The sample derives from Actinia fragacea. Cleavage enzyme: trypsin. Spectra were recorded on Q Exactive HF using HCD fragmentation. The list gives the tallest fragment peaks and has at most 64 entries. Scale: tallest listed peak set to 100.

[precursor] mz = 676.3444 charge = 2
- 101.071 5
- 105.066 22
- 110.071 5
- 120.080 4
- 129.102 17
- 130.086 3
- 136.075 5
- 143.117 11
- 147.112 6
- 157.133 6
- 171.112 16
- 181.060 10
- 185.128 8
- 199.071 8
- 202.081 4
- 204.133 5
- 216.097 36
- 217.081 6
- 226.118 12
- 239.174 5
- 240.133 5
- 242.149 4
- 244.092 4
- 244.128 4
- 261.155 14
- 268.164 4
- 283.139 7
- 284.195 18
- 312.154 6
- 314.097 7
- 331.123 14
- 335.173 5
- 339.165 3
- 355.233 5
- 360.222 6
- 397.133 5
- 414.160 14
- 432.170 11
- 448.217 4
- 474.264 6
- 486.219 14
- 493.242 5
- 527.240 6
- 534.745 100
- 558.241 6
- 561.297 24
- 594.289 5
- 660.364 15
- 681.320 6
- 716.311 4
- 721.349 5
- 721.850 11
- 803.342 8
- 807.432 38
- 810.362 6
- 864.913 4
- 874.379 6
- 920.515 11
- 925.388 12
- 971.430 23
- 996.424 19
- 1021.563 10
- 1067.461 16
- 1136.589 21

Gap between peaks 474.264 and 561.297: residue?
Spacing 87.033 -> serine (S), residue mass 87.032.

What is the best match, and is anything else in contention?
SQDTIFVSNVNK
Conf.: 0.99
Next best: -

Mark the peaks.
* 147.112 = y1
* 261.155 = y2
* 360.222 = y3
* 474.264 = y4
* 561.297 = y5
* 660.364 = y6
* 807.432 = y7
* 920.515 = y8
* 1021.563 = y9
* 1136.589 = y10
* 216.097 = b2
* 331.123 = b3
* 432.170 = b4
* 129.102 = y1-H2O
* 130.086 = y1-NH3
* 244.128 = y2-NH3
* 199.071 = b2-NH3
* 314.097 = b3-NH3
* 414.160 = b4-H2O
* 527.240 = b5-H2O
* 448.217 = FVSN internal
* 101.071 = immonium Q
* 120.080 = immonium F

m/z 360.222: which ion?
The annotation at m/z 360.222 is y3, which stands for the last 3 residues (VNK), charge 1+.

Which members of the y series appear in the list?
y1, y2, y3, y4, y5, y6, y7, y8, y9 and y10.